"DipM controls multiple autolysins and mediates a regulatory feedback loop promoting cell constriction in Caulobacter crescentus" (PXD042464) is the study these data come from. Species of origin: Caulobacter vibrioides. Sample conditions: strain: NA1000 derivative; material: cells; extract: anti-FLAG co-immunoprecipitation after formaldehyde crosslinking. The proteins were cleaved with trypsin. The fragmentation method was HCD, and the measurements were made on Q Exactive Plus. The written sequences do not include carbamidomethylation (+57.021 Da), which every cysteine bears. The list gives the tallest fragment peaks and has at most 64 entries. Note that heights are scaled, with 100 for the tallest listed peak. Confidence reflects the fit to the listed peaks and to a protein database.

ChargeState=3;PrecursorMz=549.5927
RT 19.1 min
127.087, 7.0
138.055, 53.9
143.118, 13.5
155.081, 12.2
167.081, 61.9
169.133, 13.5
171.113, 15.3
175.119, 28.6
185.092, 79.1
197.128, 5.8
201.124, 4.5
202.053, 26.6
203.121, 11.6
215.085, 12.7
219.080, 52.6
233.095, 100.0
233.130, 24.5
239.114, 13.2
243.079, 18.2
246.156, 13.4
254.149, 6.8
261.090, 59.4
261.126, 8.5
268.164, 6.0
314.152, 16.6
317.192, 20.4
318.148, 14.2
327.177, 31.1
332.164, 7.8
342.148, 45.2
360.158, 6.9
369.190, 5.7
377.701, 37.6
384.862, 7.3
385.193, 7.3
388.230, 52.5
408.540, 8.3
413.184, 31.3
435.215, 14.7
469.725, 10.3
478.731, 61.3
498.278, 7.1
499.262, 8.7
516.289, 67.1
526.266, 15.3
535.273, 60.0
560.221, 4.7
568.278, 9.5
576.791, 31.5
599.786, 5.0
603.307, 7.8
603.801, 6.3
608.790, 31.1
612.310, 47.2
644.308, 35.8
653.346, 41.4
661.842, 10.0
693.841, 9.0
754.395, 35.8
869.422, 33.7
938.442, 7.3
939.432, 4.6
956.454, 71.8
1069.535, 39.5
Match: EMVAM(ox)LSDTHQAAAR (confidence 99%)
Calculated monoisotopic mass: 1645.7552 Da
Bond coverage: 13 of 14
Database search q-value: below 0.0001
Taxon: Caulobacter vibrioides
Observed mass: 1645.756 Da
Ions assigned:
m/z 233.10: a(2)+
m/z 956.45: y(9)+
m/z 516.29: y(5)+
m/z 478.73: y(9)++
m/z 535.27: y(10)++
m/z 261.09: b(2)+
m/z 219.08: internal AM(ox)
m/z 388.23: y(4)+
m/z 612.31: y(12)-CH4SO++
m/z 342.15: b(3)-H2O+
m/z 653.35: y(6)+
m/z 1069.54: y(10)+
m/z 377.70: y(7)++
m/z 644.31: y(12)++
m/z 754.40: y(7)+
m/z 869.42: y(8)+
m/z 576.79: y(11)-CH4SO++
m/z 413.18: b(4)-H2O+
m/z 327.18: y(6)++
m/z 608.79: y(11)++
m/z 175.12: y(1)+
m/z 233.13: internal M(ox)L-CO
m/z 317.19: y(3)+
m/z 243.08: b(2)-H2O+
m/z 171.11: internal VA
m/z 526.27: y(10)-H2O++
m/z 435.22: y(8)++
m/z 318.15: internal VAM(ox)
m/z 143.12: internal VA-CO
m/z 246.16: y(2)+
m/z 239.11: internal TH
m/z 469.73: y(9)-H2O++
m/z 661.84: y(13)-CH4SO++
m/z 693.84: y(13)++
m/z 499.26: y(5)-NH3+
m/z 261.13: internal M(ox)L
m/z 332.16: a(3)+
m/z 938.44: y(9)-H2O+
m/z 360.16: b(3)+
m/z 369.19: y(7)-NH3++
m/z 599.79: y(11)-H2O++
m/z 560.22: b(5)-H2O+
m/z 939.43: y(9)-NH3+
m/z 201.12: internal LS